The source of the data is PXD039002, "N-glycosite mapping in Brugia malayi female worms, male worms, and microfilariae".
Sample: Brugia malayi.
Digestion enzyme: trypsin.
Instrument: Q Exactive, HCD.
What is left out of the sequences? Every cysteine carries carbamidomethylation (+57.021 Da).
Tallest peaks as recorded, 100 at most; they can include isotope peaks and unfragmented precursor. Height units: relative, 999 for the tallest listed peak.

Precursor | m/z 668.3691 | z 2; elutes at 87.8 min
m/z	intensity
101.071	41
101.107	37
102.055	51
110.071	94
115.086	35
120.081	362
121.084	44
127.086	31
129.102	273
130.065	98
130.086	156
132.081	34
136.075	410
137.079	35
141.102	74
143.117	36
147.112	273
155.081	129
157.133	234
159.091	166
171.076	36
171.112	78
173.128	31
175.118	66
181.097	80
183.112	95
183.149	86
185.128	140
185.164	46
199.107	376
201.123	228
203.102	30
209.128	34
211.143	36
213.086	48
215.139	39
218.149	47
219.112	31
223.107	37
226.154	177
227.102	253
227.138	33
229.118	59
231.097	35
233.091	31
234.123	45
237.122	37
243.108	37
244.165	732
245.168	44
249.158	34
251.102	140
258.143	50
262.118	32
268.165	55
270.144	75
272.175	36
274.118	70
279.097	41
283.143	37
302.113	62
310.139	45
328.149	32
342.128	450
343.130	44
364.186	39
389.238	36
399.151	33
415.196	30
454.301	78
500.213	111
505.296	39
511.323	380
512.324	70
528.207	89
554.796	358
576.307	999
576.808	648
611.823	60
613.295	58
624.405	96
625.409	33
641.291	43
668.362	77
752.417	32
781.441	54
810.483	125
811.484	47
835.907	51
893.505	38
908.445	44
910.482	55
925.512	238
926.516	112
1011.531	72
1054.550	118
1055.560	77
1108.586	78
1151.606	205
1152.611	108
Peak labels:
y1 147.112
y2 244.165
y4 454.301
y5 511.323
y6 624.405
y7 810.483
y8 925.512
y9 1054.550
y10 1151.606
y10 2+ 576.307
y11 2+ 611.823
b2 185.128
y1-H2O 129.102
y1-NH3 130.086
y2-H2O 226.154
y2-NH3 227.138
a2 157.133
parent 2+ 668.362
int IGP 268.165
int PED 342.128
int DWI 415.196
int PEDW 528.207
int PEDWI 641.291
imm. K 101.107
imm. E 102.055
imm. W 159.091
y2 iso1 245.168
int PED iso1 343.130
y5 iso1 512.324
y10 2+ iso1 576.808
y6 iso1 625.409
y7 iso1 811.484
y8 iso1 926.516
y9 iso1 1055.560
y10 iso1 1152.611
Candidate sequences:
1. IAPEDWIGPLPK (99%)
Modifications: none
Precursor error: +0.2 ppm
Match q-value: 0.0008
Organism: Brugia malayi